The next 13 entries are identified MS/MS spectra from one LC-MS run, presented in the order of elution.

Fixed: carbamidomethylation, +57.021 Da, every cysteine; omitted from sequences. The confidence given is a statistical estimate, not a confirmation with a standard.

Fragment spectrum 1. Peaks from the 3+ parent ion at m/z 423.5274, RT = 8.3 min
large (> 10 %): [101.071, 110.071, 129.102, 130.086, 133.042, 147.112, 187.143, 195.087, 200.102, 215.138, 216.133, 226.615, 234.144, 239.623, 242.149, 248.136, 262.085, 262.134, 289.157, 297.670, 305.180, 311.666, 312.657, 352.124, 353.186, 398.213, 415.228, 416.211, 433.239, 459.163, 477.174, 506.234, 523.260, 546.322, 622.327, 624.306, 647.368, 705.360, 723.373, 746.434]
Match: TCTNPAPEHGGK
Confidence in the match: very likely, 90%
Calculated mass: 1267.5615 Da | Matched intensity: 32% | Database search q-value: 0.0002
What each peak is:
147.112,y_1 +K
398.213,y_4 +HGG
624.306,y_6 +PE
312.657,y_6^2+
262.085,b_2 +TC
477.174,b_4 +TN
129.102,y_1-18
130.086,y_1-17
459.163,b_4-18
110.071,imm H
133.042,imm C(cam)
Likely interfering peptide: KEHGAVTLQASK/3 at m/z 423.57, with y_2 234.144, y_3 305.180, y_4 433.239, b_5 523.260, y_5 546.322, b_6 622.327, y_6 647.368, b_7 723.373, y_7 746.434

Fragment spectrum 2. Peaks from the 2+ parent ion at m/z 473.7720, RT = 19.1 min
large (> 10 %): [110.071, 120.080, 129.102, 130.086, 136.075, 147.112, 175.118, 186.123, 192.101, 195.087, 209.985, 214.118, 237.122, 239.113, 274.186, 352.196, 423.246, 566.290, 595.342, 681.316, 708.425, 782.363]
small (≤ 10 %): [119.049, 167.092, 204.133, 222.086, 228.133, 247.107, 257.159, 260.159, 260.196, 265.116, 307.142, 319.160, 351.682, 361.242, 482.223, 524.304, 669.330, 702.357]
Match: THLAYTLK
Confidence in the match: near certain, 99%
Calculated mass: 945.5284 Da | Matched intensity: 51% | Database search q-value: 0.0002
What each peak is:
147.112,y_1 +K
260.196,y_2 +L
361.242,y_3 +T
524.304,y_4 +Y
595.342,y_5 +A
708.425,y_6 +L
423.246,y_7^2+ +H
239.113,b_2 +TH
352.196,b_3 +L
129.102,y_1-18
130.086,y_1-17
669.330,b_6-18
237.122,internal YT-28
247.107,internal YT-18
265.116,internal YT
110.071,imm H
136.075,imm Y

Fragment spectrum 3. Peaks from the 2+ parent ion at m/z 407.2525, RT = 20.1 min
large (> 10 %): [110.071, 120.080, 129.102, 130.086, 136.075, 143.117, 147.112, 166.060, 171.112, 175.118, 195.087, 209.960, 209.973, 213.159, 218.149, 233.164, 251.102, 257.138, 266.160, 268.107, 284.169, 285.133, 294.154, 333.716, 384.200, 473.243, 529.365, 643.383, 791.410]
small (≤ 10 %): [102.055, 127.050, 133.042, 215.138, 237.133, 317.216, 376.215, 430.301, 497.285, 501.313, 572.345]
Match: FHVLVAK
Confidence in the match: near certain, 99%
Calculated mass: 812.4909 Da | Matched intensity: 55% | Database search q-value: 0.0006
What each peak is:
147.112,y_1 +K
218.149,y_2 +A
317.216,y_3 +V
430.301,y_4 +L
529.365,y_5 +V
333.716,y_6^2+ +H
285.133,b_2 +FH
384.200,b_3 +V
497.285,b_4 +L
129.102,y_1-18
130.086,y_1-17
257.138,a_2
143.117,internal VA-28
171.112,internal VA
213.159,internal VL
237.133,internal HV
110.071,imm H
120.080,imm F

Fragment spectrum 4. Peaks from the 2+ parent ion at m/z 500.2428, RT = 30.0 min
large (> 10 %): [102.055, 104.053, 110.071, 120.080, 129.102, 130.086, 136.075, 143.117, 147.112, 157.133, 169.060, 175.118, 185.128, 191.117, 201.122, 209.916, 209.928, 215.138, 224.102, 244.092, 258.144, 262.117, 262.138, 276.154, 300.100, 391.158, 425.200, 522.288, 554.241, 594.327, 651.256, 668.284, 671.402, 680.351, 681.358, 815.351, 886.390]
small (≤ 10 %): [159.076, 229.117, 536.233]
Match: IAFNEYDK
Confidence in the match: near certain, 99%
Calculated mass: 998.4709 Da | Matched intensity: 66% | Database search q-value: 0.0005
What each peak is:
147.112,y_1 +K
262.138,y_2 +D
425.200,y_3 +Y
554.241,y_4 +E
668.284,y_5 +N
815.351,y_6 +F
886.390,y_7 +A
185.128,b_2 +IA
129.102,y_1-18
130.086,y_1-17
536.233,y_4-18
651.256,y_5-17
157.133,a_2
244.092,internal NE
262.117,internal FN
391.158,internal FNE
102.055,imm E
120.080,imm F
136.075,imm Y

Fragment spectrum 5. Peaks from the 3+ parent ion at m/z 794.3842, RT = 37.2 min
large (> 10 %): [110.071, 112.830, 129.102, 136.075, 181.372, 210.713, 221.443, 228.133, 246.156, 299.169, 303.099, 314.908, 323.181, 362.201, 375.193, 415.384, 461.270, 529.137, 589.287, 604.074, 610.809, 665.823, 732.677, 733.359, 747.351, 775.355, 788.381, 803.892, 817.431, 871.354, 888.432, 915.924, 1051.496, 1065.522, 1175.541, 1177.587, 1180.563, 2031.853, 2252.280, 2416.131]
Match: KGHLDDSLQAHQYLADVDEAR
Confidence in the match: very likely, 90%
Calculated mass: 2380.1408 Da | Matched intensity: 43% | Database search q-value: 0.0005
What each peak is:
246.156,y_2 +AR
375.193,y_3 +E
589.287,y_5 +VD
775.355,y_7 +AD
888.432,y_8 +L
1051.496,y_9 +Y
915.924,y_16^2+
732.677,y_19^3+ +HLD
323.181,b_3 +KGH
1065.522,b_10
665.823,b_12^2+ +HQ
747.351,b_13^2+ +Y
803.892,b_14^2+ +L
788.381,precursor-18^3+
110.071,imm H
136.075,imm Y

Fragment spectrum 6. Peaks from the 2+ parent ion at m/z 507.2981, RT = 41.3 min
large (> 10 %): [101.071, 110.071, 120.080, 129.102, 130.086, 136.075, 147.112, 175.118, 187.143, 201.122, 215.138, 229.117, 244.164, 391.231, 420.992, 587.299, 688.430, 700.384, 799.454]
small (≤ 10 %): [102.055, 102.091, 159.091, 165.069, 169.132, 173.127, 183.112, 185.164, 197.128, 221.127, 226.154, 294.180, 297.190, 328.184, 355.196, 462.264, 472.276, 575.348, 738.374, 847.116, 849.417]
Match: TLVLDVEPK
Confidence in the match: near certain, 99%
Calculated mass: 1012.5805 Da | Matched intensity: 56% | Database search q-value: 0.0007
What each peak is:
147.112,y_1 +K
244.164,y_2 +P
472.276,y_4 +VE
587.299,y_5 +D
700.384,y_6 +L
799.454,y_7 +V
215.138,b_2 +TL
129.102,y_1-18
130.086,y_1-17
226.154,y_2-18
355.196,y_3-18
197.128,b_2-18
187.143,a_2
201.122,internal LD-28
229.117,internal LD
328.184,internal VLD
102.055,imm E

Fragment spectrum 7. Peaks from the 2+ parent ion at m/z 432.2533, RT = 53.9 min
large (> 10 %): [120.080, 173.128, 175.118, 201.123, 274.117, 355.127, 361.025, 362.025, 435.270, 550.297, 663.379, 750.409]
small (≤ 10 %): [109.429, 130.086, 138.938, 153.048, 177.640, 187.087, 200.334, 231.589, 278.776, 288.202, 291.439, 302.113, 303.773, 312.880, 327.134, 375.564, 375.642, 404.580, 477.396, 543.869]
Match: ISLDFIR
Confidence in the match: near certain, 99%
Calculated mass: 862.4913 Da | Matched intensity: 65% | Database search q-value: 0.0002
What each peak is:
175.118,y_1 +R
288.202,y_2 +I
435.270,y_3 +F
550.297,y_4 +D
663.379,y_5 +L
750.409,y_6 +S
201.123,b_2 +IS
173.128,a_2
120.080,imm F

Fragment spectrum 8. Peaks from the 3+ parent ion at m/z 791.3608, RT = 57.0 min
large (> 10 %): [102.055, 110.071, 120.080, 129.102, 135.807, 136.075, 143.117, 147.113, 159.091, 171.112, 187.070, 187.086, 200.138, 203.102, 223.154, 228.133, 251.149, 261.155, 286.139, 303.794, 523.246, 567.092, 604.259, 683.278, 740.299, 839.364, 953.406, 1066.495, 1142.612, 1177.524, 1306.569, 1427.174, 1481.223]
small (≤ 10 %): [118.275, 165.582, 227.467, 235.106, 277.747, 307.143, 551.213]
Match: LKDFGLDDSGEEINVGCFDNK
Confidence in the match: very likely, 90%
Calculated mass: 2371.0638 Da | Matched intensity: 66% | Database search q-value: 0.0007
What each peak is:
147.113,y_1 +K
261.155,y_2 +N
523.246,y_4 +FD
683.278,y_5 +C
740.299,y_6 +G
839.364,y_7 +V
953.406,y_8 +N
1066.495,y_9 +I
1177.524,b_11
1306.569,b_12 +E
129.102,y_1-18
143.117,internal GL-28
171.112,internal GL
187.070,internal GE
200.138,internal IN-28
228.133,internal IN
286.139,internal GLD
102.055,imm E
120.080,imm F

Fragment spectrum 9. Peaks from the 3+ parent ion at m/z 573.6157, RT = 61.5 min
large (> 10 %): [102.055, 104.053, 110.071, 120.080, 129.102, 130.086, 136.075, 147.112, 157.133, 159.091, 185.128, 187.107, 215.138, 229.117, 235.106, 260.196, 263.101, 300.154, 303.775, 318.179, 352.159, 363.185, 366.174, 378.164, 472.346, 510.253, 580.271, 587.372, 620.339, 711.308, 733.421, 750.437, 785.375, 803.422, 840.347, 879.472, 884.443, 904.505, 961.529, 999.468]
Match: DVHLDMEEYDVIIK
Confidence in the match: near certain, 99%
Calculated mass: 1717.8233 Da | Matched intensity: 51% | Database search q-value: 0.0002
What each peak is:
147.112,y_1 +K
260.196,y_2 +I
472.346,y_4 +VI
587.372,y_5 +D
750.437,y_6 +Y
879.472,y_7 +E
352.159,b_3 +DVH
580.271,b_5 +LD
711.308,b_6 +M
840.347,b_7 +E
129.102,y_1-18
130.086,y_1-17
187.107,a_2
229.117,internal LD
366.174,internal HLD
378.164,internal YDV
102.055,imm E
104.053,imm M
110.071,imm H
136.075,imm Y

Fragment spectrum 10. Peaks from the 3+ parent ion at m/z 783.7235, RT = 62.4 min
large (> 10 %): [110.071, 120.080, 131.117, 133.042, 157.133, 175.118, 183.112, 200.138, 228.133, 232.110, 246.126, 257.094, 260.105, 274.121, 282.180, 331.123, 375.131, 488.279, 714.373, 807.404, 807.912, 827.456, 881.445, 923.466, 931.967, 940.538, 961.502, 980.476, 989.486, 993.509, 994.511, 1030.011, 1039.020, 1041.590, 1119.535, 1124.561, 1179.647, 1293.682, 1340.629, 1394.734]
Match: ICVDTFGYTNHTLLPEALER
Confidence in the match: very likely, 90%
Calculated mass: 2348.1471 Da | Matched intensity: 43% | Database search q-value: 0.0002
What each peak is:
175.118,y_1 +R
488.279,y_4 +ALE
714.373,y_6 +PE
827.456,y_7 +L
940.538,y_8 +L
1041.590,y_9 +T
807.404,y_14^2+
274.121,b_2 +IC
980.476,y_17-17^2+
1030.011,y_18-17^2+
246.126,a_2
375.131,internal CVD
110.071,imm H
120.080,imm F
133.042,imm C(cam)
807.912,y_14^2+ iso1

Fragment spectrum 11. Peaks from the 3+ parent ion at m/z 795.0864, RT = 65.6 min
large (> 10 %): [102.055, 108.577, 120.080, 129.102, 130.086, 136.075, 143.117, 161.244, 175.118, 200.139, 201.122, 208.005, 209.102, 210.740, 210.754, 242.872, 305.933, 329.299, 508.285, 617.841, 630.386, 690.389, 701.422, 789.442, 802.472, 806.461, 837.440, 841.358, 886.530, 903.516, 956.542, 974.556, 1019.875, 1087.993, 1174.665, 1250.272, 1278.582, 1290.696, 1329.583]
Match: AHSVLSLEEQDSIATTAQTLLR
Confidence in the match: very likely, 90%
Calculated mass: 2382.2391 Da | Matched intensity: 51% | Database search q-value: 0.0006
What each peak is:
175.118,y_1 +R
630.386,y_5
701.422,y_6 +A
802.472,y_7 +T
903.516,y_8 +T
974.556,y_9 +A
1174.665,y_11 +SI
209.102,b_2 +AH
508.285,b_5 +SVL
837.440,b_8 +SLE
956.542,y_9-18
690.389,b_7-18
1278.582,b_12-18
201.122,internal LS
102.055,imm E

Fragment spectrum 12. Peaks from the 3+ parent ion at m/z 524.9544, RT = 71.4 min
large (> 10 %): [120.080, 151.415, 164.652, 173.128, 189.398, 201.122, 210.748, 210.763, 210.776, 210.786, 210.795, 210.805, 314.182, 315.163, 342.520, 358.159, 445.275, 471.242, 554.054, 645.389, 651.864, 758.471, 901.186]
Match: IDELQDTLSLLQGK
Confidence in the match: very likely, 90%
Calculated mass: 1571.8407 Da | Matched intensity: 42% | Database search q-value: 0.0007
What each peak is:
445.275,y_4
645.389,y_6 +SL
758.471,y_7 +L
358.159,b_3 +IDE
471.242,b_4 +L
314.182,y_3-18
315.163,y_3-17
201.122,a_2

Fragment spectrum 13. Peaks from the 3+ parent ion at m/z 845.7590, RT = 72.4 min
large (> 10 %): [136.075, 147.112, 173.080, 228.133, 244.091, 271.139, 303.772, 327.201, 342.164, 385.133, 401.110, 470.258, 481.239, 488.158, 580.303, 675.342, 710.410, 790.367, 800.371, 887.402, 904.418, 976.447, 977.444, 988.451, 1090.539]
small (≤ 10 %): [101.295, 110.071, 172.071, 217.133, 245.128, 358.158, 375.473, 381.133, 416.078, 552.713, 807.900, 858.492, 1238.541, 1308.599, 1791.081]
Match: GNVQVVLPFLTESYTSSQDPPEK
Confidence in the match: very likely, 90%
Calculated mass: 2534.2540 Da | Matched intensity: 57% | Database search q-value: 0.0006
What each peak is:
147.112,y_1 +K
470.258,y_4 +PPE
800.371,y_7 +SQD
887.402,y_8 +S
988.451,y_9 +T
1238.541,y_11 +SY
172.071,b_2 +GN
271.139,b_3 +V
710.410,b_7
904.418,y_16-18^2+
481.239,b_5-17
580.303,b_6-17
217.133,internal PF-28
228.133,internal VQ
244.091,internal QD
245.128,internal PF
327.201,internal VQV
136.075,imm Y

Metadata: Taxon: Actinia fragacea. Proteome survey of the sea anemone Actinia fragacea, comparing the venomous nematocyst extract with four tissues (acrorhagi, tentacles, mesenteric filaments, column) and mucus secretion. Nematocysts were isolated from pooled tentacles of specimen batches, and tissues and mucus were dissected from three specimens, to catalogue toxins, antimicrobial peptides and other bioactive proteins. Sample details: extract: SDT buffer protein extract, trypsin digest. Enzymatic digestion was performed using trypsin. Tandem mass spectra were obtained on Q Exactive HF.